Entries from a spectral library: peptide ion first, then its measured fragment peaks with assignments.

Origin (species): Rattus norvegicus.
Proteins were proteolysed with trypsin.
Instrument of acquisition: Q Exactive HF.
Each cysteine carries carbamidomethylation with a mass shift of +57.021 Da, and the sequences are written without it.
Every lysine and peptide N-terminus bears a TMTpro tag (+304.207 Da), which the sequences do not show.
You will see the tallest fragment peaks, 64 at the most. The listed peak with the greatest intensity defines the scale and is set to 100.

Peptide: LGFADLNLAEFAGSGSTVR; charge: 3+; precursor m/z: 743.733
<pre>
110.071 / 6%
120.081 / 18% "imm F"
136.076 / 2%
158.093 / 2% "y1-NH3"
175.119 / 9% "y1"
183.113 / 2% "internal TV-H2O"
185.129 / 2% "internal LA"
187.071 / 4% "internal AD"
200.139 / 3% "internal LN-CO"
201.087 / 3% "internal AE"
201.123 / 4% "internal TV"
228.134 / 8% "internal LN"
229.118 / 2% "internal DL"
230.170 / 2%
249.124 / 1%
257.161 / 2% "y2-NH3"
305.215 / 2% "cleaved tag"
343.162 / 3% "internal DLN"
375.235 / 2% "y3"
393.717 / 2%
418.299 / 8% "b1"
440.283 / 2%
451.320 / 5%
461.270 / 9%
475.320 / 8% "b2"
519.289 / 7% "y5"
547.368 / 2%
560.373 / 2%
594.394 / 2% "a3"
606.322 / 8% "y6"
610.350 / 2%
622.389 / 27% "b3"
646.314 / 2% "y7-NH3"
663.343 / 42% "y7"
673.341 / 4%
693.426 / 23% "b4"
719.422 / 2%
734.380 / 31% "y8"
807.451 / 2%
808.453 / 100% "b5"
856.476 / 3%
872.553 / 1%
881.448 / 33% "y9"
893.544 / 2% "a6"
921.537 / 20% "b6"
990.561 / 2%
992.479 / 5% "y10-H2O"
1007.585 / 4% "a7"
1010.491 / 33% "y10"
1017.572 / 2% "b7-H2O"
1035.580 / 49% "b7"
1063.516 / 3% "y11-H2O"
1081.528 / 33% "y11"
1083.577 / 2%
1113.606 / 3%
1148.665 / 26% "b8"
1174.678 / 2%
1194.612 / 6% "y12"
1202.677 / 3% "b9-NH3"
1219.703 / 2% "b9"
1231.660 / 2%
1308.656 / 4% "y13"
1330.728 / 4% "b10-H2O"
1348.746 / 3% "b10"
</pre>
Confidence: 99%

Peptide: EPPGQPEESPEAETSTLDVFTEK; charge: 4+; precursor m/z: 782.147
<pre>
110.071 / 6%
120.081 / 26% "imm F"
136.076 / 4%
199.108 / 10% "internal PE-CO"
227.103 / 23% "internal PE"
230.170 / 6%
269.161 / 7%
283.140 / 6% "internal PGQ"
298.140 / 8% "internal PEA"
305.215 / 8% "cleaved tag"
323.225 / 5%
330.166 / 4% "internal TLD"
352.198 / 6%
356.146 / 17% "internal PEE"
380.192 / 23% "internal PPGQ"
388.289 / 5%
406.262 / 4% "a1"
425.167 / 5%
427.183 / 9% "internal PEAE"
434.257 / 73% "b1"
443.178 / 13% "internal PEES"
451.320 / 52% "y1"
528.230 / 4% "internal PEAET"
531.310 / 23% "b2"
562.352 / 7% "y2-H2O"
564.404 / 4%
580.363 / 35% "y2"
669.273 / 5% "internal PEESPE"
681.411 / 50% "y3"
685.385 / 19% "b4"
698.301 / 4%
702.412 / 5%
735.330 / 5%
740.310 / 6%
785.448 / 12% "a5"
810.470 / 11% "y4-H2O"
813.443 / 100% "b5"
822.363 / 6%
828.479 / 48% "y4"
844.431 / 8%
869.353 / 11%
927.549 / 8% "y5"
930.458 / 5%
944.422 / 11%
957.515 / 12%
970.401 / 5%
1024.563 / 4% "y6-H2O"
1042.576 / 13% "y6"
1070.601 / 7%
1110.550 / 5%
1122.460 / 5%
1128.561 / 9%
1140.471 / 5%
1141.639 / 4%
1168.582 / 6% "b8"
1255.611 / 9% "b9"
1386.592 / 8%
1463.728 / 8%
1484.803 / 4%
1576.813 / 12%
1689.896 / 6%
1734.863 / 4%
1760.960 / 5%
2188.222 / 10%
</pre>
Confidence: 99%

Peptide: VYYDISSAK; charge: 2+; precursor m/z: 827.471
<pre>
110.071 / 4%
136.076 / 2% "imm Y"
138.055 / 2%
173.149 / 2%
230.170 / 17%
232.177 / 4%
233.180 / 8%
248.194 / 2%
304.230 / 2%
305.214 / 21% "cleaved tag"
323.225 / 3%
376.288 / 21% "a1"
388.288 / 5%
403.279 / 2%
404.283 / 50% "b1"
442.161 / 4% "internal YYD"
451.320 / 26% "y1"
452.284 / 2%
461.304 / 2%
522.357 / 15% "y2"
539.351 / 4% "a2"
548.372 / 6%
567.346 / 23% "b2"
609.389 / 17% "y3"
640.821 / 2%
678.409 / 3% "y4-H2O"
696.421 / 33% "y4"
702.414 / 6% "a3"
721.424 / 2%
730.409 / 13% "b3"
809.505 / 27% "y5"
818.467 / 3% "prec-H2O++"
844.433 / 2%
845.436 / 64% "b4"
924.532 / 17% "y6"
930.527 / 4% "a5"
958.521 / 22% "b5"
1027.542 / 4% "b6-H2O"
1045.552 / 16% "b6"
1087.596 / 16% "y7"
1089.519 / 3%
1093.532 / 2%
1095.541 / 2%
1096.556 / 3%
1104.591 / 2% "a7"
1106.619 / 2%
1114.575 / 8% "b7-H2O"
1132.584 / 7% "b7"
1185.611 / 7% "b8-H2O"
1189.592 / 2%
1203.621 / 8% "b8"
1221.633 / 2%
1250.659 / 29% "y8"
1260.624 / 2%
1267.642 / 2%
1269.651 / 2%
1349.728 / 7%
1421.761 / 4%
1424.773 / 7%
1474.783 / 3%
1479.800 / 9%
1492.797 / 68%
1497.812 / 83%
1653.934 / 100% "prec"
</pre>
Confidence: 99%

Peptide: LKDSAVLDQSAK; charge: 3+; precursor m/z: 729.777
<pre>
110.071 / 9%
230.170 / 16%
233.180 / 7%
305.214 / 13% "cleaved tag"
323.225 / 8%
388.288 / 5%
404.283 / 4%
418.298 / 8% "b1"
451.320 / 30% "y1"
522.357 / 16% "y2"
605.395 / 5%
609.389 / 23% "y3"
702.357 / 4%
720.421 / 12% "y4-NH3"
737.448 / 23% "y4"
805.490 / 6%
810.508 / 6%
850.601 / 4% "b2"
852.475 / 24% "y5"
898.570 / 5%
965.561 / 25% "y6"
965.628 / 27% "b3"
1038.645 / 5%
1052.660 / 10% "b4"
1064.639 / 17%
1095.704 / 11% "a5"
1123.697 / 46% "b5"
1180.731 / 6%
1194.771 / 11% "a6"
1222.697 / 8% "y9"
1222.765 / 39% "b6"
1234.712 / 4%
1238.726 / 12%
1290.740 / 9%
1295.759 / 19%
1298.699 / 5%
1302.722 / 7%
1335.850 / 19% "b7"
1392.803 / 5%
1394.857 / 27%
1422.814 / 4%
1450.877 / 50% "b8"
1457.852 / 15%
1467.903 / 4%
1550.940 / 4% "a9"
1578.935 / 13% "b9"
1647.960 / 5% "b10-H2O"
1665.964 / 7% "b10"
1737.005 / 4% "b11"
1770.025 / 5% "y11"
1802.032 / 4%
1866.044 / 17%
1877.079 / 31%
1883.110 / 6%
1958.159 / 8%
2009.165 / 9%
2013.183 / 13%
2027.183 / 61%
2031.196 / 100%
2058.184 / 4%
2078.108 / 6%
2169.301 / 10%
2187.318 / 82% "prec"
2215.165 / 4%
</pre>
Confidence: 99%